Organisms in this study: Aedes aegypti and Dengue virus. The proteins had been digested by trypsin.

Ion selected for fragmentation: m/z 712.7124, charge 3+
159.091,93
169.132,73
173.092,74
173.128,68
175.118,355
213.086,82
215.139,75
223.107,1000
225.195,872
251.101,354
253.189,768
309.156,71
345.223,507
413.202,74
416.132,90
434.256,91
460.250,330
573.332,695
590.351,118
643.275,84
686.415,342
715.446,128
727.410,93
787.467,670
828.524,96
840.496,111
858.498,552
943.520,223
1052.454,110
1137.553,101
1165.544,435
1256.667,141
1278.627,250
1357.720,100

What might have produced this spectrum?
SYLTNDRDSLLATLLDAVR 99%

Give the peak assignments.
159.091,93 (unknown)
169.132,73 (unknown)
173.092,74 (int. AT)
173.128,68 (unknown)
175.118,355 (y1)
213.086,82 (unknown)
215.139,75 (int. LT)
223.107,1000 (a2)
225.195,872 (unknown)
251.101,354 (b2)
253.189,768 (unknown)
309.156,71 (unknown)
345.223,507 (y3)
413.202,74 (unknown)
416.132,90 (unknown)
434.256,91 (unknown)
460.250,330 (y4)
573.332,695 (y5)
590.351,118 (unknown)
643.275,84 (unknown)
686.415,342 (y6)
715.446,128 (unknown)
727.410,93 (unknown)
787.467,670 (y7)
828.524,96 (unknown)
840.496,111 (y8-H2O)
858.498,552 (y8)
943.520,223 (y17^2)
1052.454,110 (b9)
1137.553,101 (a10)
1165.544,435 (b10)
1256.667,141 (unknown)
1278.627,250 (b11)
1357.720,100 (unknown)

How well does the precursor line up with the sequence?
Calculated m/z: 712.7147; error: -3.2 ppm.